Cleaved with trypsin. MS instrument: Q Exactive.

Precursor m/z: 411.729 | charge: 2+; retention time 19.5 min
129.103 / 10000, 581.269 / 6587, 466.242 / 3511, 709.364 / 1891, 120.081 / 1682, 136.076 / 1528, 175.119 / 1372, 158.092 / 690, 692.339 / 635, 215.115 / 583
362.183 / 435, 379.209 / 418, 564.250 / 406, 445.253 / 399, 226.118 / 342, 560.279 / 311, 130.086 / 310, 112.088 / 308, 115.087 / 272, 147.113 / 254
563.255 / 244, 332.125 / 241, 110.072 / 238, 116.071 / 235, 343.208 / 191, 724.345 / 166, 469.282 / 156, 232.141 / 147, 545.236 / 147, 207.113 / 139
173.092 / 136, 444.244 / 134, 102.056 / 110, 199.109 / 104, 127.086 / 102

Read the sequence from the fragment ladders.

Precursor (2+) at m/z 411.729: neutral mass 821.443 Da.

Reading the y ions from the C-terminus, with water plus a proton (19.018) as the start:
y1 175.119: +156.101 = R
y2 232.141: +57.022 = G
y3 379.209: +147.068 = F
y4 466.242: +87.033 = S
y5 581.269: +115.027 = D
y6 709.364: +128.095 = K
From the end of the y ladder to the whole peptide (MH+): 113.09 = L/I

It matches LKDSFGR, which is 821.440 Da by calculation. These steps cannot tell L from I.

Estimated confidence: 0.99
Marked peaks:
y5: 581.27
y4: 466.24
y6: 709.36
imm. F: 120.08
y1: 175.12
y1-NH3: 158.09
y6-NH3: 692.34
y2-NH3: 215.12
y3-NH3: 362.18
y3: 379.21
imm. R-NH3: 112.09
y5-H2O: 563.26
y2: 232.14
b4: 444.24